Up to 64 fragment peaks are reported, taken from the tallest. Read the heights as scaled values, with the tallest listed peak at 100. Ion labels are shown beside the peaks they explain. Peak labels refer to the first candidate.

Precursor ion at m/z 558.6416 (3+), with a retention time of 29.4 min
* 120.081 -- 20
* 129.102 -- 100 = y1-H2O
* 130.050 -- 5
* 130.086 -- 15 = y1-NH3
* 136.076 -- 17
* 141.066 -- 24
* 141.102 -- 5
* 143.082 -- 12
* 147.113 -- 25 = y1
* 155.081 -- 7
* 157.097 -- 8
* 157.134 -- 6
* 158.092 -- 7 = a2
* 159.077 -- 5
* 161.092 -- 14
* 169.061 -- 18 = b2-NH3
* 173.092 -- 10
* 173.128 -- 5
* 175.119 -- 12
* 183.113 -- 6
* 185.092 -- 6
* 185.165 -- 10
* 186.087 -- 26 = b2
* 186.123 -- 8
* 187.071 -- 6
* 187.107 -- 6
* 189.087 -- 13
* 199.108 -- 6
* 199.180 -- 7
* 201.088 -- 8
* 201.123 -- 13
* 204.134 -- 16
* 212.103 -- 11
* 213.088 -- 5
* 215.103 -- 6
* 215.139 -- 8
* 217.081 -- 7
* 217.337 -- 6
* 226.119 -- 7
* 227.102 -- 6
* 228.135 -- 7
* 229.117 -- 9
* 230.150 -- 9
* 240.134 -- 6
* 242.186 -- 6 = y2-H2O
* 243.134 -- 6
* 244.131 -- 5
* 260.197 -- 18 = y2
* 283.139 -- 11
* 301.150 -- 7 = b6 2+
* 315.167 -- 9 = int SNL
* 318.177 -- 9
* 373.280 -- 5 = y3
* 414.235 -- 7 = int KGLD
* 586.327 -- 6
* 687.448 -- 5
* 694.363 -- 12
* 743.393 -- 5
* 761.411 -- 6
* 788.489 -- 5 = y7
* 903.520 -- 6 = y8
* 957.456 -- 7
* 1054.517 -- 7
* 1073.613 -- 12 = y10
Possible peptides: {"ANADTKGLDTSNLIIK": "99%"}
Modified residues: none
Molecular formula: C71H124N20O26
Intensity explained: 38%
Bonds covered: 7 of 15
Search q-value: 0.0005
Termini: one end was not made by the enzyme

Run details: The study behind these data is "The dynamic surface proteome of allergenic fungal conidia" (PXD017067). Sample details: organism: Alternaria alternata; material: resting conidia. The digesting enzyme was trypsin. Spectra were acquired on Q Exactive.